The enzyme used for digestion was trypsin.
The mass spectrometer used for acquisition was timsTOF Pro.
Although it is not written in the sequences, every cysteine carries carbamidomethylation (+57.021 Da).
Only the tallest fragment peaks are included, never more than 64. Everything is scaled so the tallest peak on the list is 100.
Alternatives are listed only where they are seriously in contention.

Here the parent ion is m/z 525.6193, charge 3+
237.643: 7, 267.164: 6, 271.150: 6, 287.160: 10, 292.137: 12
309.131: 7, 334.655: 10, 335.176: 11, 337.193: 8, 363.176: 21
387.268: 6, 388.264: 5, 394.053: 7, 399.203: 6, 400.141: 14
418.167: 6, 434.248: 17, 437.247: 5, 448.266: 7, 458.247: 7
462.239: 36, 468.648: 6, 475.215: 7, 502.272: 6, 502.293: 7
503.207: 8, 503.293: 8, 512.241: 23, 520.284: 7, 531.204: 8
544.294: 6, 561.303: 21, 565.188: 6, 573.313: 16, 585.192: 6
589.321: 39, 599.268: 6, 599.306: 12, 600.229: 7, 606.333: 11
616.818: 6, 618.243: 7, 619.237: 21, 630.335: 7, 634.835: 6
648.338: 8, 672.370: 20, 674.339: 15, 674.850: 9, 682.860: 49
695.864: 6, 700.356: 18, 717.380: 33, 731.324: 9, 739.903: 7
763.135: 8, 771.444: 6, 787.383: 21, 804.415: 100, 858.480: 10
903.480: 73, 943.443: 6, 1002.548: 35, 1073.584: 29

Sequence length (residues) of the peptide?
15 residues.

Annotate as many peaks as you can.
[(387.268, "y3"), (502.293, "y4"), (589.321, "y5"), (717.380, "y6"), (804.415, "y7"), (903.480, "y8"), (1002.548, "y9"), (682.860, "y13^2"), (502.272, "b5"), (573.313, "b6"), (287.160, "b6^2"), (672.370, "b7"), (771.444, "b8"), (858.480, "b9"), (700.356, "y6-17"), (787.383, "y7-17"), (674.339, "y13-17^2"), (292.137, "int(PGH)"), (363.176, "int(PGHA)"), (462.239, "int(PGHAV)")]

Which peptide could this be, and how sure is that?
PLPGHAVVSQSDVLR 99%

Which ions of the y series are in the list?
y3, y4, y5, y6, y7, y8, y9 and y13.

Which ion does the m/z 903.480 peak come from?
At m/z 903.480: y8, corresponding to the last 8 residues (VSQSDVLR), charge 1+.

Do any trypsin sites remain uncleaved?
No missed cleavages.